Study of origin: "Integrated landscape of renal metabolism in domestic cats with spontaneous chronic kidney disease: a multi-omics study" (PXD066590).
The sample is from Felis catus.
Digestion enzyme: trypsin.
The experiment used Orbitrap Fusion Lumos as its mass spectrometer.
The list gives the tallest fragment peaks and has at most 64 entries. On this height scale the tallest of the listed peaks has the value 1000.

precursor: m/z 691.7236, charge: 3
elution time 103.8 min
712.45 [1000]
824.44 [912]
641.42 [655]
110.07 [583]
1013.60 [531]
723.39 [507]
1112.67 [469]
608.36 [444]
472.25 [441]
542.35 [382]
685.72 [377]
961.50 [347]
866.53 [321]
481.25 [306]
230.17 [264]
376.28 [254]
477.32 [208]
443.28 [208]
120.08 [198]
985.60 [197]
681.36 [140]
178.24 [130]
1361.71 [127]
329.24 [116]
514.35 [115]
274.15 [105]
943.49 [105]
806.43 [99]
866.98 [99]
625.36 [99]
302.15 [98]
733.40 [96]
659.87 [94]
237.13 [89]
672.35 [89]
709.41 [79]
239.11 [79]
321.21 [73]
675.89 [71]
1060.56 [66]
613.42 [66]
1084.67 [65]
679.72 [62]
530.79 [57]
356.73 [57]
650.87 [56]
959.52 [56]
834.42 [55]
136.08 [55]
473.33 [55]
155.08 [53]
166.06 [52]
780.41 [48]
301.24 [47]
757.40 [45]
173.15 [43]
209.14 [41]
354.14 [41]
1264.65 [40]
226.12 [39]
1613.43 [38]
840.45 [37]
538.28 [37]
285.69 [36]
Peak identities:
712.45,b5
824.44,y5
641.42,b4
110.07,H immonium
1013.60,b8
723.39,y4
1112.67,b9
608.36,y3
472.25,y6-18(2+)
542.35,b3
685.72,prec-18(3+)
961.50,y6
866.53,b7
481.25,y6(2+)
230.17,tag ion
376.28,y1
477.32,y2
443.28,b2
120.08,F immonium
985.60,a8
681.36,y10(2+)
1361.71,y10
329.24,b1
514.35,a3
943.49,y6-18
806.43,y5-18
625.36,b10(2+)
302.15,internal-PGF
733.40,b12(2+)
237.13,internal-VH
672.35,y10-18(2+)
239.11,internal-HT
675.89,b11(2+)
1060.56,y7
613.42,a4
1084.67,a9
155.08,internal-PG
301.24,a1
757.40,y12-18(2+)
209.14,internal-VH-28
354.14,internal-HTD
1264.65,y9
226.12,internal-APG
538.28,internal-PGFVH
Assignment: [TMT6plex]-VNVVAPGFVHTDMTK[TMT6plex] 99%
Mods: a TMT 6/10/11-plex tag on the N-terminus and a TMT 6/10/11-plex tag on K15 | Elemental formula: C88[13C]8H155N21[15N]2O25S | Calculated mass: 2072.1494 Da | Mass error: -0.2 ppm | Share of listed intensity explained: 89% | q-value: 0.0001 | Protein: 3-ketoacyl-[acyl-carrier-protein] reductase beta subunit (CBR4, A0ABI7WR61) | Protein positions: 173-187 | Neutral mass: 2072.149 Da | Residues whose order the peaks leave open: none